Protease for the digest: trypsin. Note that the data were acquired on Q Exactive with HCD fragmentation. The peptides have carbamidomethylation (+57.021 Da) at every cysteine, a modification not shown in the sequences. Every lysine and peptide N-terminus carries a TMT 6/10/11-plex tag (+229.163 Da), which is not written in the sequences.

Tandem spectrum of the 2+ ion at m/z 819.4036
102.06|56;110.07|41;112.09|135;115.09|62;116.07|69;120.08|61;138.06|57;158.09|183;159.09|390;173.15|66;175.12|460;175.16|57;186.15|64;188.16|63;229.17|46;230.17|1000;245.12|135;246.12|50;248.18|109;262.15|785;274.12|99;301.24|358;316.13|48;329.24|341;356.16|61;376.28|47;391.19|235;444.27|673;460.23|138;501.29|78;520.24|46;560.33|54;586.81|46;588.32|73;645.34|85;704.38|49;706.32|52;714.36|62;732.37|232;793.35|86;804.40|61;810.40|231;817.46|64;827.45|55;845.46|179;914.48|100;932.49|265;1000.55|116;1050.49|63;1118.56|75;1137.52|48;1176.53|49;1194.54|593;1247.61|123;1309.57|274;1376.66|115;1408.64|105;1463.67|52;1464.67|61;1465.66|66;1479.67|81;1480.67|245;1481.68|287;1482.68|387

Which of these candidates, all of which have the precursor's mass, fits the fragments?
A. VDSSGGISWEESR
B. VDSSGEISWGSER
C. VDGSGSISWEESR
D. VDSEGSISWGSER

Answer: C
The b and y ion matches total 17 for A, 9 for B, 21 for C and 9 for D.

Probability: 0.99
Peak assignments: 102.06 imm. E, 112.09 imm. R-NH3, 158.09 y1-NH3, 159.09 imm. W, 175.12 y1, 230.17 tag ion, 245.12 y2-NH3, 246.12 internal-SW-CO, 262.15 y2, 274.12 internal-SW, 301.24 a1, 316.13 internal-WE, 329.24 b1, 391.19 y3, 444.27 b2, 501.29 b3, 520.24 y4, 560.33 a4, 588.32 b4, 645.34 b5, 704.38 a6, 706.32 y5, 714.36 b6-H2O, 732.37 b6, 793.35 y6, 810.40 prec-H2O^2+, 817.46 a7, 827.45 b7-H2O, 845.46 b7, 914.48 b8-H2O, 932.49 b8, 1050.49 y9, 1118.56 b9, 1137.52 y10, 1176.53 y11-H2O, 1194.54 y11, 1247.61 b10, 1309.57 y12, 1376.66 b11